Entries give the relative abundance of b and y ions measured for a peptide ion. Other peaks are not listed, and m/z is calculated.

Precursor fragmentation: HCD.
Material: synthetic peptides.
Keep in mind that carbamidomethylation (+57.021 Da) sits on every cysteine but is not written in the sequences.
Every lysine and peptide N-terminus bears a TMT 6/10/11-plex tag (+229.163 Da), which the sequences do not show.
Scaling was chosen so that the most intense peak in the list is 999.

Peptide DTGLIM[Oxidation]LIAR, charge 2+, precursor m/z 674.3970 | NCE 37
175.1190 999 y1
246.1561 130 y2
345.1971 589 b1
359.2401 80 y3
446.2448 190 b2
472.3242 140 y4
503.2663 210 b3
616.3503 879 b4
729.4344 779 b5
732.4437 30 y6
876.4698 320 b6
902.5492 40 y8
989.5539 190 b7
1003.5969 100 y9
1102.6379 50 b8
1173.6750 50 b9

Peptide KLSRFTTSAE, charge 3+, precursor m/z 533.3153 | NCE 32
148.0604 999 y1
219.0975 470 y2
294.2177 170 b1^2+
306.1296 60 y3
350.7597 80 b2^2+
394.2757 60 b3^2+
472.3263 90 b4^2+
596.3843 40 b6^2+
646.9082 210 b7^2+
690.4242 819 b8^2+
725.9427 450 b9^2+
898.4265 50 y8
1011.5106 90 y9

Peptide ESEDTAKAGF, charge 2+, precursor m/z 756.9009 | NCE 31
359.2128 380 b1
446.2448 100 b2
575.2874 220 b3
610.3322 609 b7^2+
645.8507 500 b8^2+
651.4027 230 y4
674.3615 400 b9^2+
690.3144 999 b4
722.4398 160 y5
791.3621 140 b5
823.4875 669 y6
862.3992 220 b6
938.5145 200 y7
1067.5570 80 y8
1154.5891 410 y9

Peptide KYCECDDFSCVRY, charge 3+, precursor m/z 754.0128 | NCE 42
182.0812 280 y1
294.2177 490 b1^2+
299.1443 20 y4^2+
338.1823 150 y2
375.7494 130 b2^2+
437.2507 100 y3
455.7647 220 b3^2+
520.2859 220 b4^2+
587.4281 470 b1
597.2814 70 y4
600.3013 60 b5^2+
657.8148 350 b6^2+
684.3134 130 y5
715.3282 999 b7^2+
750.4915 30 b2
788.8624 90 b8^2+
831.3818 440 y6
832.3785 210 b9^2+
912.3938 20 b10^2+
946.4088 210 y7
961.9280 30 b11^2+
1061.4357 50 y8
1221.4663 70 y9
1429.6492 40 b7
1510.5396 50 y11

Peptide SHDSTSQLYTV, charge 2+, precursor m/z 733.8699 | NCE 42
110.0706 140 H immonium
118.0863 60 y1
219.1339 370 y2
317.2022 220 b1
379.1875 529 b5^2+
422.7036 310 b6^2+
454.2611 370 b2
486.7328 280 b7^2+
569.2881 999 b3
656.3201 360 b4
757.3678 270 b5
844.3998 330 b6
972.4584 569 b7
1085.5425 120 b8

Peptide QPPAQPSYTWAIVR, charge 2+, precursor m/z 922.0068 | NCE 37
175.1190 250 y1
274.1874 40 y2
358.2288 999 b1
387.2714 30 y3
455.2816 80 b2
458.3085 50 y4
623.3714 50 b4
644.3879 60 y5
694.8697 20 y12^2+
743.3961 310 y13^2+
745.4355 60 y6
751.4300 160 b5
908.4988 30 y7
935.5148 20 b7
995.5309 40 y8
1092.5836 430 y9
1098.5781 20 b8
1199.6259 30 b9
1220.6422 80 y10
1291.6793 80 y11
1388.7321 170 y12
1485.7849 509 y13
1668.8947 20 b13

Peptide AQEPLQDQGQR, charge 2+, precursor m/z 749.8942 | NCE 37
175.1190 250 y1
301.2073 310 b1
303.1775 20 y2
360.1990 70 y3
429.2659 350 b2
488.2576 999 y4
558.3085 679 b3
603.2845 70 y5
655.3613 80 b4
731.3431 50 y6
768.4453 180 b5
844.4272 30 y7
896.5039 130 b6
941.4799 500 y8
1011.5308 420 b7
1070.5225 100 y9
1139.5895 50 b8
1196.6108 30 b9
1198.5811 130 y10

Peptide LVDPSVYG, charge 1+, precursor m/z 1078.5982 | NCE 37
239.1026 20 y2
343.2543 509 b1
442.3227 230 b2
522.2559 10 y5
557.3496 999 b3
654.4024 30 b4
741.4344 120 b5
840.5028 30 b6

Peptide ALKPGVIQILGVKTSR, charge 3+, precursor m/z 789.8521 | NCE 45
175.1190 619 y1
262.1510 70 y2
301.2073 999 b1
363.1987 70 y3
386.2783 310 b3^2+
414.2914 609 b2
463.3154 549 b5^2+
512.8496 589 b6^2+
569.3916 270 b7^2+
633.4209 400 b8^2+
689.9630 50 b9^2+
720.4565 150 y4
771.5493 340 b3
876.5464 310 y6
925.6235 70 b5
989.6305 330 y7
1024.6919 120 b6
1102.7146 170 y8
1230.7732 180 y9
1343.8572 140 y10
1442.9257 90 y11
1596.9999 340 y13

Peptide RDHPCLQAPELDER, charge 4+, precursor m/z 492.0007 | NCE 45
175.1190 529 y1
213.4572 20 b3^3+
251.1528 200 b2^2+
299.1517 30 b5^3+
304.1616 999 y2
319.6822 460 b3^2+
368.2086 180 b4^2+
379.6876 30 y6^2+
386.2713 60 b1
419.1885 130 y3
448.2239 729 b5^2+
501.2982 340 b2
504.7660 200 b6^2+
532.2725 210 y4
568.7952 200 b7^2+
604.3138 20 b8^2+
638.3572 220 b3
661.3151 240 y5
735.4099 10 b4
758.3679 240 y6
829.4050 20 y7
895.4406 20 b5
1008.5247 20 b6